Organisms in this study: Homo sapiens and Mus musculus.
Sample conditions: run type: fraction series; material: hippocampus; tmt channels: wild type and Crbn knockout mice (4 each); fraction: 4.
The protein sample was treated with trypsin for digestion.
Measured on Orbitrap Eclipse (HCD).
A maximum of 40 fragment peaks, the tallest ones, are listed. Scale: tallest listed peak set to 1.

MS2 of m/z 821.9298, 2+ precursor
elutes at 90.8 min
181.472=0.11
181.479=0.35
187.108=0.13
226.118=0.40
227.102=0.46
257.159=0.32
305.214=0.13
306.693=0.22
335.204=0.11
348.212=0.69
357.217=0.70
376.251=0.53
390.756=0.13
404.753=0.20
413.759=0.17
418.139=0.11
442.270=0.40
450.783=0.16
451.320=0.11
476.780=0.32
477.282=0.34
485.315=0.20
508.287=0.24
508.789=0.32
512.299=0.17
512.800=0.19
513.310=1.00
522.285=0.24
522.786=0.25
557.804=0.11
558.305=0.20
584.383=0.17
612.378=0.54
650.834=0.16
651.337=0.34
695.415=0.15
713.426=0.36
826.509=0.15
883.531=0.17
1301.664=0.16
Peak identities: 376.251 [b1 +(tmtpro)-A]; 513.310 [b2 +H]; 612.378 [b3 +V]; 713.426 [b4 +T]; 826.509 [b5 +L]; 883.531 [b6 +G]; 442.270 [b6^2]; 522.285 [b7^2 +C(cam)]; 557.804 [b8^2 +A]; 650.834 [b10^2 +AD]; 226.118 [y2-H2O]; 227.102 [y2-NH3]; 695.415 [b4-H2O]; 485.315 [a2]; 584.383 [a3]; 418.139 [internal C(cam)AAD]; 305.214 [whole tag]; 522.786 [b7^2 13C]
Suggested sequence: (tmtpro)-AHVTLGC(cam)AADVQP (prob. 0.99)
Modifications: a TMTpro tag on the N-terminus and carbamidomethylation on C7
Chemical formula: C64[13C]7H116N18[15N]2O22S
Calculated monoisotopic mass: 1641.8469 Da
Matched intensity: 49%
Bonds covered: 9 of 12
Observed mass: 1641.845 Da
Cleavage: one end was not made by the enzyme